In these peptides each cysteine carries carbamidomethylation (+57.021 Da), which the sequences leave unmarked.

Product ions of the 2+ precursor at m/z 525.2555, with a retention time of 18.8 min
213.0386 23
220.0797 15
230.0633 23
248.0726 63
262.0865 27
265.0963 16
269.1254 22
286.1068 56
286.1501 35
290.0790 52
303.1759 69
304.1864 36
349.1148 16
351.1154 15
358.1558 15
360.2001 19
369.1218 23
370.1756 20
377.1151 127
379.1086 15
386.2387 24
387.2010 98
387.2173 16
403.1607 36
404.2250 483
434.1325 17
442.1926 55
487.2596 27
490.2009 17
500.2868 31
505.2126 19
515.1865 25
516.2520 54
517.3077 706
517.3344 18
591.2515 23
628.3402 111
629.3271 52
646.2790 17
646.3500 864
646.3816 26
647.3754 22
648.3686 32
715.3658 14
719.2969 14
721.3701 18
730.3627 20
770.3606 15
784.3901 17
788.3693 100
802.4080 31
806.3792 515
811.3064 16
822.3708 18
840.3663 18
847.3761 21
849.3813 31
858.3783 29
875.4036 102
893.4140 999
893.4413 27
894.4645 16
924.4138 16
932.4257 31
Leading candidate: GVSCEITQR
Probability: 99%
Modified residues: only the fixed ones; Chemical formula: C41H72N14O16S; Calculated monoisotopic mass: 1048.4971 Da; Error: -0.7 ppm; Explained intensity: 79%
Peak labels:
262.0865	internal CE-CO
286.1501	y2-NH3
290.0790	internal CE
303.1759	y2
387.2010	y3-NH3
403.1607	internal CEI
404.2250	y3
500.2868	y4-NH3
515.1865	b5-H2O
516.2520	prec-H2O++
517.3077	y4
628.3402	y5-H2O
629.3271	y5-NH3
646.2790	b6
646.3500	y5
788.3693	y6-H2O
806.3792	y6
875.4036	b8
893.4140	y7

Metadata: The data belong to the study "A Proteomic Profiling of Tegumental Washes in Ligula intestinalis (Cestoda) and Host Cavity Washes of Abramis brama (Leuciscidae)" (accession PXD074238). Recorded for this sample: extract: PBS wash with protease inhibitors. Digestion: trypsin. Spectrometer: timsTOF Pro.